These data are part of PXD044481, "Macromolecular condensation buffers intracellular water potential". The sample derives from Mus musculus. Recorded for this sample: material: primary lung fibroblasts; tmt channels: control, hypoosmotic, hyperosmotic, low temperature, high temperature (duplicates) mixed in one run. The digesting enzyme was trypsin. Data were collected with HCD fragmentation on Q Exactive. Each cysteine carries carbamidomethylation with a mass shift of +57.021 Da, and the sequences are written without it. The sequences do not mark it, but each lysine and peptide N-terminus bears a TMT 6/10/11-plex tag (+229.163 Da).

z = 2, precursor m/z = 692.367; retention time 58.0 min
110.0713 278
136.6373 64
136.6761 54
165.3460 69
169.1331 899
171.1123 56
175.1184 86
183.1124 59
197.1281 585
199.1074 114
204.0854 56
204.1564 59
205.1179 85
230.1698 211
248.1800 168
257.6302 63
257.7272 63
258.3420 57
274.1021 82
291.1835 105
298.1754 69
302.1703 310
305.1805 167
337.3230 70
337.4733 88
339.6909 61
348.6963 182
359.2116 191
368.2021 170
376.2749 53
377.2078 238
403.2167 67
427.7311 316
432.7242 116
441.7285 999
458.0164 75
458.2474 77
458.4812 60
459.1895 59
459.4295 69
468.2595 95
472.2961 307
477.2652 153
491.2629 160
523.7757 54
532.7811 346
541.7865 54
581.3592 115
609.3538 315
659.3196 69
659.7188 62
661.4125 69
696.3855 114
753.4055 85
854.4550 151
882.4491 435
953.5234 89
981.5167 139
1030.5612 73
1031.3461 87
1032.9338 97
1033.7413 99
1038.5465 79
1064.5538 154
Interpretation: ELHSGEVTPVS
Confidence in the match: 0.99
Not ruled out: -
Modified residues: only the fixed ones
Calculated monoisotopic mass: 1382.7244 Da
Matched intensity: 69%
Cleavages seen: 9 of 10
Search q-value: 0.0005
From protein: Isoform 2 of Dystrobrevin beta (Dtnb, O70585-2)
Location: 605-615
Organism: Mus musculus
Neutral mass: 1382.719 Da
Stretches of unproven order: V10-S11
Peak assignments: y2 +VS at 205.1179, y3 +P at 302.1703, y4 +T at 403.2167, b1 +E at 359.2116, b2 +L at 472.2961, b3 +H at 609.3538, b4 +S at 696.3855, b5 +G at 753.4055, b5++ at 377.2078, b6 +E at 882.4491, b6++ at 441.7285, b7 +V at 981.5167, b7++ at 491.2629, b8++ +T at 541.7865, b5-H2O++ at 368.2021, b6-H2O++ at 432.7242, b8-H2O at 1064.5538, b8-H2O++ at 532.7811, a3 at 581.3592, a6 at 854.4550, a7 at 953.5234, int. PV-CO at 169.1331, int. TP-CO at 171.1123, int. PV at 197.1281, int. TP at 199.1074, int. SGE at 274.1021, int. VTP at 298.1754, immonium H at 110.0713, cleaved tag at 230.1698